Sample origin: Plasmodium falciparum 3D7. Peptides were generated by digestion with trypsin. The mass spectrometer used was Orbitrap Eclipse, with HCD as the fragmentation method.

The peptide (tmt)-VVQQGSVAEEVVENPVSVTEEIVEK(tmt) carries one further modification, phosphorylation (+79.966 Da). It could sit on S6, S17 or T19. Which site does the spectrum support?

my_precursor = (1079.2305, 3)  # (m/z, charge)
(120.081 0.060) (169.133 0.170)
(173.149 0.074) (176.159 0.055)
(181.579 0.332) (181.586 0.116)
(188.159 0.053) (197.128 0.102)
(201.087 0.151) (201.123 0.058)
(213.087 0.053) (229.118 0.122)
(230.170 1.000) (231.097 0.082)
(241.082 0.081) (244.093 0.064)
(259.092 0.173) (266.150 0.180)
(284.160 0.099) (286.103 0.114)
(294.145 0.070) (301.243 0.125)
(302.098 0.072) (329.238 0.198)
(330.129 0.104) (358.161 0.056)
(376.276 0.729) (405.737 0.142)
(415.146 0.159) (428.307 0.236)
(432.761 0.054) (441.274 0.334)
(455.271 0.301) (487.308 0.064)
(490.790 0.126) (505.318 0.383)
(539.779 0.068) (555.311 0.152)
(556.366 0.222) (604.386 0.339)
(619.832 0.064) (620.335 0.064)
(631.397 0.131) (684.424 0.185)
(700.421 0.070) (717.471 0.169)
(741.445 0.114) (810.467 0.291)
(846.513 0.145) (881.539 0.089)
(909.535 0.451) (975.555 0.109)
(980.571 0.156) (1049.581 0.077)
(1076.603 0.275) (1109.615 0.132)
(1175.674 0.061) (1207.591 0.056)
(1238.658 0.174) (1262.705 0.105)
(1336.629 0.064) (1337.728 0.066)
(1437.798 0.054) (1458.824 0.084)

Agreement with y9 at 1262.705, b10 at 1336.629 and y11 at 1458.824 is found for S6 but not for S17. ion(s): y7 at 1076.603, y9 at 1262.705 and y11 at 1458.824 | fits: S6 | does not fit: T19. Assigned site S6: (tmt)-VVQQGS(ph)VAEEVVENPVSVTEEIVEK(tmt).

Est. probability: 99%
Fragment assignments:
ion	m/z
int. PV-28	169.133
int. PV	197.128
int. AE	201.087
int. VT	201.123
int. TE-18	213.087
int. EV	229.118
tag ion	230.170
int. TE	231.097
int. EE-18	241.082
int. EN	244.093
int. EE	259.092
int. PVS-18	266.150
int. PVS	284.160
a1	301.243
b1	329.238
int. AEE	330.129
int. EEV	358.161
y1	376.276
b2	428.307
y2-18	487.308
y2	505.318
b3	556.366
y3	604.386
b4	684.424
y4	717.471
b5	741.445
b6-98	810.467
y5	846.513
b7-98	909.535
y6	975.555
b8-98	980.571
y7	1076.603
b9-98	1109.615
y8	1175.674
b9	1207.591
b10-98	1238.658
y9	1262.705
b10	1336.629
b11-98	1337.728
y11	1458.824